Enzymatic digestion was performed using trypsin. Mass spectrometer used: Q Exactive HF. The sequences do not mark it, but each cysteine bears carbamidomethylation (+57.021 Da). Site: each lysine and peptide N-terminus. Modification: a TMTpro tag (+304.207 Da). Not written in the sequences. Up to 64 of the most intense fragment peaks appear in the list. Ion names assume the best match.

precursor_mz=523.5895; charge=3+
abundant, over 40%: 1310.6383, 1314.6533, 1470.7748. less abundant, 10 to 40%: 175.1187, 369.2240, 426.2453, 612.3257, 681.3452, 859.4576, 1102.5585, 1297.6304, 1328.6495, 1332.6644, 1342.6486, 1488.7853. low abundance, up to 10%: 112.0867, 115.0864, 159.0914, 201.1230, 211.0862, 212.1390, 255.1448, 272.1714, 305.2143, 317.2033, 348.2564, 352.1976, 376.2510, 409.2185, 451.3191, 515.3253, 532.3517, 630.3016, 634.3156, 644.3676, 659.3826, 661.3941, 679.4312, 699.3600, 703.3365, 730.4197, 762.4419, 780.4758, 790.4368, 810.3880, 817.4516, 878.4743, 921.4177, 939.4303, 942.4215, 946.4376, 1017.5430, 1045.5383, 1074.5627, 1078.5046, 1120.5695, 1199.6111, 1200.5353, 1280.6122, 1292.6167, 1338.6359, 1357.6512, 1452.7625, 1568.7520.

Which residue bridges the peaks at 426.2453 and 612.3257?
The spacing comes out at 186.0804. That corresponds to tryptophan (W), residue mass 186.0793.

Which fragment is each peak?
{"175.1187": "y1+", "272.1714": "y2+", "369.2240": "y3+", "426.2453": "y4+", "612.3257": "y5+", "376.2510": "b1+", "532.3517": "b2+", "661.3941": "b3+", "790.4368": "b4+", "1200.5353": "b7+", "255.1448": "y2-NH3+", "352.1976": "y3-NH3+", "409.2185": "y4-NH3+", "681.3452": "y6-H3PO4+", "810.3880": "y7-H3PO4+", "515.3253": "b2-NH3+", "644.3676": "b3-NH3+", "859.4576": "b5-H3PO4+", "939.4303": "b5-H2O+", "1045.5383": "b6-H3PO4+", "1102.5585": "b7-H3PO4+", "1199.6111": "b8-H3PO4+", "348.2564": "a1+", "762.4419": "a4+", "1568.7520": "prec+", "112.0867": "imm(R-NH3)", "159.0914": "imm(W)", "305.2143": "intact tag"}

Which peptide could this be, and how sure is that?
AREES(ph)WGPPR (prob. 99%)

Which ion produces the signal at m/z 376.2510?
You are looking at b1+ at m/z 376.2510, which corresponds to the first residue (A), charge 1+.

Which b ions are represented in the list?
b1, b2, b3, b4 and b7.

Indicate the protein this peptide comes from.
Eukaryotic translation initiation factor 3 subunit A (Eif3a, Q1JU68), residues 1155 to 1164.

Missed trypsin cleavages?
It contains 1, located after R2.